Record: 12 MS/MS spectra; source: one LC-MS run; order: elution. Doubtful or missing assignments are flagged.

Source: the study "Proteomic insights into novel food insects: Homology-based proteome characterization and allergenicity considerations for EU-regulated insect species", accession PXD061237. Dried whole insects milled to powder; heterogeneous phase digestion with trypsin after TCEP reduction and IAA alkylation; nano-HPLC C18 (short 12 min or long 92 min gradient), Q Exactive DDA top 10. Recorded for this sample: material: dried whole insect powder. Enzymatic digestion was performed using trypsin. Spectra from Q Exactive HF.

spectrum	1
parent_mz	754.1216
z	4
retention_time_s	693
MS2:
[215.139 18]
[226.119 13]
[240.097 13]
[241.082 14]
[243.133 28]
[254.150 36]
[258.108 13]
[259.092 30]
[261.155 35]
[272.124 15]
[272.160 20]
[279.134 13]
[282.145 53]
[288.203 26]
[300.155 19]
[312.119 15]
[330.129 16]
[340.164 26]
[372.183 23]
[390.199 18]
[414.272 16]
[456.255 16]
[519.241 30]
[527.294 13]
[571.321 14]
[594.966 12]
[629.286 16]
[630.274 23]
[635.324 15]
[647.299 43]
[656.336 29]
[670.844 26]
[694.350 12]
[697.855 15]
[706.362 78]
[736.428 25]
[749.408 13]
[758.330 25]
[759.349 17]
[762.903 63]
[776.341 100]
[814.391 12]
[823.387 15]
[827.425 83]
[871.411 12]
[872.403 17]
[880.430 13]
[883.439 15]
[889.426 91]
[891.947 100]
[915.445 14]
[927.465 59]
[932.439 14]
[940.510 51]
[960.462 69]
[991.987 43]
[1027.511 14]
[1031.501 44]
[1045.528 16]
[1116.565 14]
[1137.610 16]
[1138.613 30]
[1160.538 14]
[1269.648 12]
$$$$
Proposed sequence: (cam)-RLEAEKDELQAALEEAEAALEQEENK
Est. probability: 35%
Alternatives: RLE(cam)AEKDELQAALEEAEAALEQEENK 20%
Observed mass: 3012.457 Da
Explained peaks (first sequence): 215.139 = internal LE-28, 240.097 = internal EQ-18, 241.082 = internal EE-18, 243.133 = internal LE, 258.108 = internal EQ, 259.092 = internal EE, 261.155 = y2, 272.124 = internal AEA, 312.119 = internal EAE-18, 330.129 = internal EAE, 390.199 = y3, 456.255 = b3, 519.241 = y4, 527.294 = b4, 594.966 = b15^3+, 629.286 = y5-18, 630.274 = y5-17, 635.324 = b10^2+, 647.299 = y5, 656.336 = b5, 670.844 = b11^2+, 697.855 = b12-17^2+, 706.362 = b12^2+, 758.330 = y6-18, 762.903 = b13^2+, 776.341 = y6, 827.425 = b14^2+, 871.411 = y7-18, 872.403 = y7-17, 883.439 = b15-17^2+, 889.426 = y7, 891.947 = b15^2+, 927.465 = b16^2+, 960.462 = y8, 991.987 = b17^2+, 1027.511 = b18^2+, 1031.501 = y9, 1160.538 = y10, 1269.648 = b10

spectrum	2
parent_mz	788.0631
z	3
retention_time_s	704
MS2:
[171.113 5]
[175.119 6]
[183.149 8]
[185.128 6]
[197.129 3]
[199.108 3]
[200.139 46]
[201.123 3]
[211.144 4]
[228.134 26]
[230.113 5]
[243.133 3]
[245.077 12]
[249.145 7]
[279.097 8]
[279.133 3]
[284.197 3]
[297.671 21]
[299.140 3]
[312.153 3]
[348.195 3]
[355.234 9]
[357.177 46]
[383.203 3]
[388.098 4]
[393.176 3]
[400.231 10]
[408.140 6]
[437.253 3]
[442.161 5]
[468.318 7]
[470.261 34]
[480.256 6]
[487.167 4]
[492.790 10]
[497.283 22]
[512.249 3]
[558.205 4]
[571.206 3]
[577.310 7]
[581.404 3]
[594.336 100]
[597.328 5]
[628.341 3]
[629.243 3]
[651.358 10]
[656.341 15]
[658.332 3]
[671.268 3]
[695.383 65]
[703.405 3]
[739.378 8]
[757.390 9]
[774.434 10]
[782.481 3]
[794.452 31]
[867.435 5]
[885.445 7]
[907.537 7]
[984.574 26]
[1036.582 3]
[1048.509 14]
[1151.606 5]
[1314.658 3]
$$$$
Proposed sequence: (cam)-AVELWTQYYDELVTPPPQR
Est. probability: 75%
Observed mass: 2361.167 Da
Explained peaks: 171.113 = internal TP-28, 175.119 = y1, 199.108 = internal TP, 200.139 = a2, 201.123 = internal VT, 228.134 = b2, 230.113 = internal TQ, 243.133 = internal EL, 245.077 = internal DE, 249.145 = y4^2+, 279.097 = internal YD, 297.671 = y5^2+, 348.195 = y6^2+, 357.177 = b3, 383.203 = y3-17, 393.176 = internal TQY, 400.231 = y3, 408.140 = internal YDE, 442.161 = internal YYD, 470.261 = b4, 480.256 = y4-17, 497.283 = y4, 571.206 = internal YYDE, 577.310 = y5-17, 594.336 = y5, 628.341 = a5, 656.341 = b5, 695.383 = y6, 757.390 = b6, 794.452 = y7, 867.435 = b7-18, 885.445 = b7, 907.537 = y8, 1036.582 = y9, 1048.509 = b8, 1151.606 = y10, 1314.658 = y11

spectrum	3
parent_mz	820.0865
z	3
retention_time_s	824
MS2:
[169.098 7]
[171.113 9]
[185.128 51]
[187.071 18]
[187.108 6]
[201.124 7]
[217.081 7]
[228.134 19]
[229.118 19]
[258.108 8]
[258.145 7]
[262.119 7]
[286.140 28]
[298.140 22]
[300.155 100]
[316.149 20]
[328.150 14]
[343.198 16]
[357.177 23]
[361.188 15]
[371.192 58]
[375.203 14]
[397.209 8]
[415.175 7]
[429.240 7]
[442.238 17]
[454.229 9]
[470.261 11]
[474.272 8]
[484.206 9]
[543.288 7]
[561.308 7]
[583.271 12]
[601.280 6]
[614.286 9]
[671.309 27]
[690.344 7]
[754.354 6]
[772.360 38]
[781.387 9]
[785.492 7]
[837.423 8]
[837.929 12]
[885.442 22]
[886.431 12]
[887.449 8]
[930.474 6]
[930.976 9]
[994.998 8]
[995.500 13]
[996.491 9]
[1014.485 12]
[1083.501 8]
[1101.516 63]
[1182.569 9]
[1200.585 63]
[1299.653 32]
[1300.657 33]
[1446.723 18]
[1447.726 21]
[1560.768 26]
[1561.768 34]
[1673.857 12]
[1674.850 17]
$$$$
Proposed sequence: AIDAVESVINFVVSEITGGDH(cam)TK
Est. probability: 70%
Observed mass: 2457.238 Da
Explained peaks: 169.098 = internal SV-18, 171.113 = internal AV, 185.128 = b2, 187.071 = internal DA, 187.108 = internal SV, 201.124 = internal ID-28, 217.081 = internal ES, 228.134 = internal IN, 229.118 = internal ID, 262.119 = internal NF, 286.140 = internal DAV, 298.140 = internal VES-18, 300.155 = b3, 316.149 = internal VES, 343.198 = a4, 361.188 = internal NFV, 371.192 = b4, 375.203 = internal INF, 442.238 = y3, 470.261 = b5, 474.272 = internal VINF, 614.286 = y5, 671.309 = y6, 754.354 = y7-18, 772.360 = y7, 837.423 = y15^2+, 837.929 = y15^2+ 13C, 885.442 = y8, 930.474 = y17^2+, 930.976 = y17^2+ 13C, 994.998 = y18^2+, 995.500 = b10-17, 1014.485 = y9, 1083.501 = y10-18, 1101.516 = y10, 1182.569 = y11-18, 1200.585 = y11, 1299.653 = y12, 1300.657 = y12 13C, 1446.723 = y13, 1447.726 = y13 13C, 1560.768 = y14, 1561.768 = y14 13C, 1673.857 = y15, 1674.850 = y15 13C

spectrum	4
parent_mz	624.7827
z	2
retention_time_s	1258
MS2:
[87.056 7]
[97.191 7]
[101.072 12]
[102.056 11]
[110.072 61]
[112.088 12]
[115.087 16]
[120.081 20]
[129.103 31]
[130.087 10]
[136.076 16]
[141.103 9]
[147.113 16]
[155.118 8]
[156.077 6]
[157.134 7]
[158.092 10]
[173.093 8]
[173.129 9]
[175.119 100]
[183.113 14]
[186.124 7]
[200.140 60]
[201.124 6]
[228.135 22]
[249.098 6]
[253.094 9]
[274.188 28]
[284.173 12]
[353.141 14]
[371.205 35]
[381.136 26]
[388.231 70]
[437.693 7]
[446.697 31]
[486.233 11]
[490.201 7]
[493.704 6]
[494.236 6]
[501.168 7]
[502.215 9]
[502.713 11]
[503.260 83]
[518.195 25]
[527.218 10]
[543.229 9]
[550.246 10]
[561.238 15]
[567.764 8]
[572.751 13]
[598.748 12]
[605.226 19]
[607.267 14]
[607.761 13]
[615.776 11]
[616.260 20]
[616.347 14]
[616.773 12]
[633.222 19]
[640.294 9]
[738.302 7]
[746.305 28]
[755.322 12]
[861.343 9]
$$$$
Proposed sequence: NLEHDLDNVR + an aluminium ion in place of three protons (+23.958 Da) (site open)
Est. probability: 90%
Observed mass: 1247.551 Da
Explained peaks: 87.056 = a1, 110.072 = Imm-H, 112.088 = Imm-R-17, 158.092 = y1-17, 175.119 = y1, 200.140 = a2, 228.135 = b2, 253.094 = internal HD, 274.188 = y2, 353.141 = a3, 371.205 = y3-17, 381.136 = b3, 388.231 = y3, 486.233 = y4-17, 490.201 = a4, 501.168 = b4-17, 502.215 = y8-18^2+, 502.713 = y8-18^2+ 13C, 503.260 = y4, 518.195 = b4, 567.764 = y9^2+, 605.226 = a5, 615.776 = precursor-18^2+, 616.347 = y5, 633.222 = b5, 746.305 = b6

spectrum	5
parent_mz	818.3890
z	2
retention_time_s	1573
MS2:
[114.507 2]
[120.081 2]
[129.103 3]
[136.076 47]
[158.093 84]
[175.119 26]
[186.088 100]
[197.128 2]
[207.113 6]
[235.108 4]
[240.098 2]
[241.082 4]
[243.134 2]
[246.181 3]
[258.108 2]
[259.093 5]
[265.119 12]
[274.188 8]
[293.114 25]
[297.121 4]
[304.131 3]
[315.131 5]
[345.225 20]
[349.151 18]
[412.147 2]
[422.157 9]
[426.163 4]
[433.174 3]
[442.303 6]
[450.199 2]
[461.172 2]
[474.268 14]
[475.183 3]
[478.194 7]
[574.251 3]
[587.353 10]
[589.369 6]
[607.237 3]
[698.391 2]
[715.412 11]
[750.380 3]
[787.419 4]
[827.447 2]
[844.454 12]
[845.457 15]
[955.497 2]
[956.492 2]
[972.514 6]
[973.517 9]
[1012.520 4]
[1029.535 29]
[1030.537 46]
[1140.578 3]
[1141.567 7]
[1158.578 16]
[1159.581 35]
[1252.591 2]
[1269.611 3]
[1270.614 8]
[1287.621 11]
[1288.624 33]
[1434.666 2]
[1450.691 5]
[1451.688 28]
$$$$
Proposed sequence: (cam)-GAYEEGQEQLEAVR
Est. probability: 70%
Observed mass: 1634.763 Da
Explained peaks: 136.076 = Imm-Y, 158.093 = a2, 175.119 = y1, 186.088 = b2, 207.113 = internal AY-28, 235.108 = internal AY, 240.098 = internal QE-18, 241.082 = internal EE-18, 243.134 = internal LE, 258.108 = internal QE, 259.093 = internal EE, 265.119 = internal YE-28, 274.188 = y2, 293.114 = internal YE, 297.121 = internal EGQ-18, 315.131 = internal EGQ, 345.225 = y3, 349.151 = b3, 422.157 = internal YEE, 450.199 = a4, 474.268 = y4, 478.194 = b4, 587.353 = y5, 607.237 = b5, 698.391 = y6-17, 715.412 = y6, 844.454 = y7, 972.514 = y8, 1029.535 = y9, 1158.578 = y10, 1269.611 = y11-18, 1287.621 = y11, 1450.691 = y12

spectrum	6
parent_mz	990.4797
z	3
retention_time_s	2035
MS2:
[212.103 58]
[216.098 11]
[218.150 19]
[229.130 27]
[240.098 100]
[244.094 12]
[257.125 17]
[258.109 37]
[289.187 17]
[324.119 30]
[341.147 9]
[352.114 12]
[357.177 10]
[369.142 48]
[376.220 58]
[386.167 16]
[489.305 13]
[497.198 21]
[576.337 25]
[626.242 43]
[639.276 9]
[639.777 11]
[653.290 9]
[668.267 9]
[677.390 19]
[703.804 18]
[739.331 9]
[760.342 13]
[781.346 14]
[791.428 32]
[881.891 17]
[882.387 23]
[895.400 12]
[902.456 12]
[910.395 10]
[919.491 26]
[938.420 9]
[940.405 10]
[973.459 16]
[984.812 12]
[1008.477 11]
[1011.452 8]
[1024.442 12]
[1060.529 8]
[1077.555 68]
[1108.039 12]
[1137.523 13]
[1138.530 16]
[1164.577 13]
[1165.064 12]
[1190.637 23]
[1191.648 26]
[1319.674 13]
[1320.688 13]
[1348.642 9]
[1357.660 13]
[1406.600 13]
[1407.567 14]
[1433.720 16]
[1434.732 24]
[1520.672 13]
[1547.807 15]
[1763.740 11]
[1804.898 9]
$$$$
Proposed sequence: not identified
Observed mass: 2968.417 Da

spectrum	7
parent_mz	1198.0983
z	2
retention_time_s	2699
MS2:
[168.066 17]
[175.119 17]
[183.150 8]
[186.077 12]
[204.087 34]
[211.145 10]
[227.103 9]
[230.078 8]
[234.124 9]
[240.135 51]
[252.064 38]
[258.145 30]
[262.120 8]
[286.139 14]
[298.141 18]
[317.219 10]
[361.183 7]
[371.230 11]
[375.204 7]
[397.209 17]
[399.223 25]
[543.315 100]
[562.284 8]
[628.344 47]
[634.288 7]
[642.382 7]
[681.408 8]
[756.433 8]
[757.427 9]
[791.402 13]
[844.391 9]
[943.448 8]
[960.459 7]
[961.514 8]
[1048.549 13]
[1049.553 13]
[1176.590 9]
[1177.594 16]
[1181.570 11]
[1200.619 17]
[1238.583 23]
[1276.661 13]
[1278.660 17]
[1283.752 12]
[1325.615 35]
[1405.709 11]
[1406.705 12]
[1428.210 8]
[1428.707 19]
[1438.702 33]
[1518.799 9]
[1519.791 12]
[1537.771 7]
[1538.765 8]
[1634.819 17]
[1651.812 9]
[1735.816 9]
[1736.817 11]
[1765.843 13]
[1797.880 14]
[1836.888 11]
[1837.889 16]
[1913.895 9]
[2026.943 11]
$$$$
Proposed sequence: ASVLNNYDLEVEYQ(deam)NVPEAVK
Est. probability: 55%
Alternatives: ASVLNNYDLEVEYQN(deam)VPEAVK 45%
Observed mass: 2394.182 Da
Explained peaks (first sequence): 240.135 = b3-18, 258.145 = b3, 298.141 = internal PEA, 317.219 = y3, 371.230 = b4, 543.315 = y5, 642.382 = y6, 756.433 = y7, 1048.549 = y9, 1049.553 = y9 13C, 1177.594 = y10, 1200.619 = b11-18, 1276.661 = y11, 1405.709 = y12, 1406.705 = y12 13C, 1518.799 = y13, 1519.791 = y13 13C, 1735.816 = b15-18, 1736.817 = b15-17

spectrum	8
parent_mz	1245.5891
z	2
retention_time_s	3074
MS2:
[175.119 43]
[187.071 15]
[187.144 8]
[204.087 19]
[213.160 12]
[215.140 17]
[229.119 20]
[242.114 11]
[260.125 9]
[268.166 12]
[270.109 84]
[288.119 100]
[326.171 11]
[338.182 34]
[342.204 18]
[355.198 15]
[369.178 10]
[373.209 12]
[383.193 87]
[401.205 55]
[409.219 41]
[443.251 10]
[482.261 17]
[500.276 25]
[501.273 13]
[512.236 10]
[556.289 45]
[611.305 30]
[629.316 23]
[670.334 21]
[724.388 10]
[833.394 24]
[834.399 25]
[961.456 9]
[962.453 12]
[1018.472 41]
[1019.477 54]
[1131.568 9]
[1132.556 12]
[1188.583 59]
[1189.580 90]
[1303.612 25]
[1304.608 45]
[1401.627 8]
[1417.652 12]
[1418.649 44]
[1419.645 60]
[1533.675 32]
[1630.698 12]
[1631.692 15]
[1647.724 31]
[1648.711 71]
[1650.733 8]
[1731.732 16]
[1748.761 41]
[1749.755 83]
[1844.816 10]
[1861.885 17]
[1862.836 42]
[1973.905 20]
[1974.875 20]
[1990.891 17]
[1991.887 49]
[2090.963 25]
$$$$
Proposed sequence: DATIVELTNDN(deam)DGLGQYNFAYR
Est. probability: 95%
Elemental formula: C108H160N28O40; Calculated monoisotopic mass: 2489.1347 Da; Observed mass: 2489.164 Da
Explained peaks: 175.119 = y1, 187.071 = b2, 187.144 = internal TI-28, 213.160 = internal IV, 215.140 = internal TI, 229.119 = internal VE, 260.125 = a3, 270.109 = b3-18, 288.119 = b3, 338.182 = y2, 342.204 = internal IVE, 373.209 = a4, 383.193 = b4-18, 401.205 = b4, 409.219 = y3, 443.251 = internal TIVE, 482.261 = b5-18, 500.276 = b5, 556.289 = y4, 611.305 = b6-18, 629.316 = b6, 670.334 = y5, 724.388 = b7-18, 833.394 = y6, 834.399 = y6 13C, 961.456 = y7, 1018.472 = y8, 1131.568 = y9, 1188.583 = y10, 1303.612 = y11, 1401.627 = y12-17, 1418.649 = y12, 1419.645 = y12 13C, 1533.675 = y13, 1630.698 = y14-17, 1631.692 = y14-17 13C, 1647.724 = y14, 1731.732 = y15-17, 1748.761 = y15, 1749.755 = y15 13C, 1844.816 = y16-17, 1990.891 = y17

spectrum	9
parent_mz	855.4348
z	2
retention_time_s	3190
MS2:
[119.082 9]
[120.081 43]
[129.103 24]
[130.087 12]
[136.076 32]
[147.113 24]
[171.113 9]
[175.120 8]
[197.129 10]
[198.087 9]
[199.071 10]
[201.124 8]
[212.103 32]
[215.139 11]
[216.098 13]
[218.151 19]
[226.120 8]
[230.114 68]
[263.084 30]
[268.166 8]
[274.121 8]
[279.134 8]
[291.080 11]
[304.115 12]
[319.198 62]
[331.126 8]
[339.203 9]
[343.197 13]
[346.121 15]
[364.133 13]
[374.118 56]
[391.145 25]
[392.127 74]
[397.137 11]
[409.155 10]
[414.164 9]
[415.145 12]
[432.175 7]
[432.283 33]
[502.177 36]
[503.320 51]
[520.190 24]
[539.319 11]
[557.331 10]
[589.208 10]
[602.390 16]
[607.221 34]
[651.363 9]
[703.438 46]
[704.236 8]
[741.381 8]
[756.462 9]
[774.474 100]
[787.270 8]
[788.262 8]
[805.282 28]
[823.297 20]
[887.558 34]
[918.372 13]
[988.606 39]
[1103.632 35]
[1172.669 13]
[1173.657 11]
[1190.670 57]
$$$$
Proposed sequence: C(cam)FTQ(-nh3)SDTIATVALTAK
Est. probability: 70%
Observed mass: 1708.855 Da
Explained peaks: 120.081 = Imm-F, 129.103 = y1-18, 130.087 = y1-17, 147.113 = y1, 171.113 = internal VA, 197.129 = internal TI-18, 199.071 = internal Q(-nh3)S, 201.124 = y2-17, 215.139 = internal TI, 218.151 = y2, 304.115 = internal SDT, 319.198 = y3, 343.197 = internal ATVA, 391.145 = b3-18, 409.155 = b3, 415.145 = internal TQ(-nh3)SD, 432.283 = y4, 502.177 = b4-18, 503.320 = y5, 520.190 = b4, 589.208 = b5-18, 602.390 = y6, 607.221 = b5, 703.438 = y7, 704.236 = b6-18, 756.462 = y8-18, 774.474 = y8, 805.282 = b7-18, 823.297 = b7, 887.558 = y9, 918.372 = b8-18, 988.606 = y10, 1103.632 = y11, 1190.670 = y12

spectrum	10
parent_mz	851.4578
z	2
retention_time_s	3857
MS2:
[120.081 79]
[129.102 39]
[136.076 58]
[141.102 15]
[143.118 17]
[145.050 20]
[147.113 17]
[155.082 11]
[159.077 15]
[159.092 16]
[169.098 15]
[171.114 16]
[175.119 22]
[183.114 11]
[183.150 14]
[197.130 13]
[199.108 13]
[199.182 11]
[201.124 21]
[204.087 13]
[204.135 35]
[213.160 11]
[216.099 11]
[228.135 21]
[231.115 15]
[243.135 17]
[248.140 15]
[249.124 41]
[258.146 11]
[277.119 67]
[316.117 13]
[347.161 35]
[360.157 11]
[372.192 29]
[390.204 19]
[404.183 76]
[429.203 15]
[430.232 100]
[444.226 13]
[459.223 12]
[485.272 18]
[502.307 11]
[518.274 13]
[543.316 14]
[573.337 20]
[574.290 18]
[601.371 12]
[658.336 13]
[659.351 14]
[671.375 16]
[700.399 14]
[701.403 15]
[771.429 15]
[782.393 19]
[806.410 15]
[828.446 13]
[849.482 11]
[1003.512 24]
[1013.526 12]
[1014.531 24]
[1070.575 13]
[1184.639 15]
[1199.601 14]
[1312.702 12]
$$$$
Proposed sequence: EFLLEE(cam)LLDLPEGK
Est. probability: 70%
Observed mass: 1700.901 Da
Explained peaks: 120.081 = Imm-F, 129.102 = y1-18, 147.113 = y1, 204.135 = y2, 249.124 = a2, 277.119 = b2, 372.192 = b3-18, 390.204 = b3, 430.232 = y4, 485.272 = b4-18, 543.316 = y5, 658.336 = y6, 771.429 = y7, 1070.575 = y9, 1312.702 = y11

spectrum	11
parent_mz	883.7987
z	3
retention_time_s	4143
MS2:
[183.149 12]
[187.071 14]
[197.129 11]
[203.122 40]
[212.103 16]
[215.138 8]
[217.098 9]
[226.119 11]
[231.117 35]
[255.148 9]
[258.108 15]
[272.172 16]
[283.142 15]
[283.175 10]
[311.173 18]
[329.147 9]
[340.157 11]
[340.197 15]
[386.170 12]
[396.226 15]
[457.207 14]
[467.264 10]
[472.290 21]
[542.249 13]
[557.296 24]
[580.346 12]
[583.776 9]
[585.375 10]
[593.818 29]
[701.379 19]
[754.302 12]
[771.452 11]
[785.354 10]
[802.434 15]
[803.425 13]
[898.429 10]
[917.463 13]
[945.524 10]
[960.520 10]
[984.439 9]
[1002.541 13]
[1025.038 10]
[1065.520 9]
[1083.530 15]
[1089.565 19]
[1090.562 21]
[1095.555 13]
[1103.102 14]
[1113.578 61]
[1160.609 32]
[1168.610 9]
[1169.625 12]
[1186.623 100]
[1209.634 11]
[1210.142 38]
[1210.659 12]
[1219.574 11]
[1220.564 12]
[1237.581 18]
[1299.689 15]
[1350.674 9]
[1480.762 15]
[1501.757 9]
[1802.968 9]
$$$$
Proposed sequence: VMVDGVELLEGAILPSGSSWLSLPR with an aluminium ion in place of three protons (+23.958 Da) (unlocalised)
Est. probability: 90%
Observed mass: 2648.374 Da
Explained peaks: 203.122 = a2, 231.117 = b2, 255.148 = y2-17, 272.172 = y2, 329.147 = internal PSGS, 472.290 = y4, 585.375 = y5, 593.818 = y11^2+, 771.452 = y6, 945.524 = y8, 960.520 = y18^2+, 1002.541 = y9, 1025.038 = y19^2+, 1089.565 = y10, 1090.562 = y10 13C, 1160.609 = y22^2+, 1168.610 = y11-18, 1186.623 = y11, 1210.142 = y23^2+, 1219.574 = b12-18, 1237.581 = b12, 1299.689 = y12, 1350.674 = b13

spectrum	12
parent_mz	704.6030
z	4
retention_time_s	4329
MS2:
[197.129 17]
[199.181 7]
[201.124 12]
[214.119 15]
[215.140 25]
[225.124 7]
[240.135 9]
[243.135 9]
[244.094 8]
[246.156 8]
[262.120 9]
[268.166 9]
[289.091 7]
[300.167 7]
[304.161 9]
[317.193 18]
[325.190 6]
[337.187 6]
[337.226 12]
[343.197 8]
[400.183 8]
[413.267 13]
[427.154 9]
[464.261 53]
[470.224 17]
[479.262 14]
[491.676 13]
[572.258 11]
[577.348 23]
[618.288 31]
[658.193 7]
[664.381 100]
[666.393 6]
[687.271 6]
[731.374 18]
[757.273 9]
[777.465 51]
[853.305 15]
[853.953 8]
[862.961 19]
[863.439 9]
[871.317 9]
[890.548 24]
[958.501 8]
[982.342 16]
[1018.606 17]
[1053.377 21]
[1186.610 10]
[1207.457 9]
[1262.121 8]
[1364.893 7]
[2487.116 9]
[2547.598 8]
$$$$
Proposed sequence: ELDEM(ox)VNEAPGPINFTQLLSLFAAR with an aluminium ion in place of three protons (+23.958 Da) (unlocalised)
Est. probability: 90%
Observed mass: 2814.383 Da
Explained peaks: 201.124 = internal LS, 214.119 = internal VN, 215.140 = a2, 225.124 = b2-18, 243.135 = b2, 244.094 = internal NE, 246.156 = y2, 262.120 = internal NF, 268.166 = internal GPI, 300.167 = y3-17, 317.193 = y3, 325.190 = internal PIN, 343.197 = internal TQL, 464.261 = y4, 479.262 = internal PGPIN, 577.348 = y5, 658.193 = b5, 664.381 = y6, 757.273 = b6, 777.465 = y7, 853.305 = b7-18, 871.317 = b7, 890.548 = y8, 982.342 = b8-18, 1018.606 = y9, 1053.377 = b9-18, 1207.457 = b11-18